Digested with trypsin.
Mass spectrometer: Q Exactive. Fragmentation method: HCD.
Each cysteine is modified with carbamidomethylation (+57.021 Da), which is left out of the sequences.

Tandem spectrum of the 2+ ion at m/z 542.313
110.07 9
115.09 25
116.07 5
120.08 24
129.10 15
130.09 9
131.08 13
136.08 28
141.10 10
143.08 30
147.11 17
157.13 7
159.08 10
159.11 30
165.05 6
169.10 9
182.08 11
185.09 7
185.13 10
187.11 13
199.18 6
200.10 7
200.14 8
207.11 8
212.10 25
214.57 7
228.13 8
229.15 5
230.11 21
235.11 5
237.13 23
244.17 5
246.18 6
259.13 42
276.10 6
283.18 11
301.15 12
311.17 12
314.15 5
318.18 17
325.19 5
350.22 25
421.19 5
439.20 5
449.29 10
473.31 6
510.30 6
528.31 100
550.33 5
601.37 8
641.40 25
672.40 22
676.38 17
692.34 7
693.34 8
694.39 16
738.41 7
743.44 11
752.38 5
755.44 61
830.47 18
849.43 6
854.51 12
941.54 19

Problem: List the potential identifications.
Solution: AASVNLPLGGGK 99%

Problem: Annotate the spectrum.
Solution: a2 at 115.09; y1-H2O at 129.10; y1-NH3 at 130.09; int. AS-CO at 131.08; b2 at 143.08; y1 at 147.11; int. AS at 159.08; y2-NH3 at 187.11; int. NL-CO at 200.14; b3-H2O at 212.10; int. NL at 228.13; b3 at 230.11; y4-NH3 at 301.15; b4-H2O at 311.17; y4 at 318.18; int. NLP at 325.19; y6 at 528.31; y7 at 641.40; y8-NH3 at 738.41; y8 at 755.44; y9 at 854.51; y10 at 941.54

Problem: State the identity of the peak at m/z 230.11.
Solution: That's b3 at m/z 230.11, in other words the first 3 residues (AAS), charge 1+.

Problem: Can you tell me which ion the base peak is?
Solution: Ion y6 is the peak at m/z 528.31: the last 6 residues (PLGGGK), charge 1+.

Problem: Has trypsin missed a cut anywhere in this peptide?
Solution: None present.